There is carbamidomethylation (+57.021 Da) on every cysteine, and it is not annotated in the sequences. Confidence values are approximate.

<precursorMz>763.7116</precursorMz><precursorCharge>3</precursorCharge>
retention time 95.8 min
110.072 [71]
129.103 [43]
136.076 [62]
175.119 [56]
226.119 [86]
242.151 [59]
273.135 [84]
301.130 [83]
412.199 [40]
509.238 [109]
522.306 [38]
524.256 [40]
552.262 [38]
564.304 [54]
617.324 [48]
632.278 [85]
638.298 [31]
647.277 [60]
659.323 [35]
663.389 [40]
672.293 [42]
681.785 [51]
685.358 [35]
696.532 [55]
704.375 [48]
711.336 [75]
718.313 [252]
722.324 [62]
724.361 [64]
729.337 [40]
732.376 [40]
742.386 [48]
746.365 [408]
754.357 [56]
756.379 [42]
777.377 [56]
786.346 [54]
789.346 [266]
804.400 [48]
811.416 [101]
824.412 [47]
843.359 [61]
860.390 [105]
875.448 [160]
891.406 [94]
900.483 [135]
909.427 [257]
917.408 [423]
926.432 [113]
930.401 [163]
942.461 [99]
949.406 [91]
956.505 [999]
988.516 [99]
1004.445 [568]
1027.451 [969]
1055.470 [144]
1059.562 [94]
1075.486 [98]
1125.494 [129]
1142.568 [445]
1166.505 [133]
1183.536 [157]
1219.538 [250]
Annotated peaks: 1004.45 (y10+), 917.41 (y9+), 789.35 (y7+), 718.31 (y6+), 1219.54 (y12+), 900.48 (b8+), 860.39 (y8+), 136.08 (immonium Y), 843.36 (y8-NH3+), 647.28 (y5+), 242.15 (b2+), 175.12 (y1+), 704.38 (b6+)
ID: IQLEYGPVVASQSGAAANNEDR
Chance of being right: 99%
Chemical formula: C96H153N29O36
Calculated monoisotopic mass: 2288.1033 Da
Error: +4.2 ppm
Matched intensity: 27%
Bond coverage: 11 of 21
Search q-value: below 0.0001
Neutral mass: 2288.113 Da
Stretches of unproven order: I1-Q2, L3-G6, P7-V8, V9-A10, S11-Q12, N18-D21

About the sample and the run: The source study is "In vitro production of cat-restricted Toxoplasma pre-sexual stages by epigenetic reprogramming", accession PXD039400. Organisms in this study: Homo sapiens and Toxoplasma gondii RH. Sample conditions: strain: RH AP2XII-1 mAID / AP2XI-2 mAID; material: infected human foreskin fibroblast cells; genotype: AP2XII-1 and AP2XI-2 conditional double knockdown (auxin-inducible degron); treatment: indole-3-acetic acid (AP2 depletion); time: 48 h; medium: DMEM with 10% fetal bovine serum. Enzyme used for proteolysis: trypsin. The instrument was Q Exactive HF.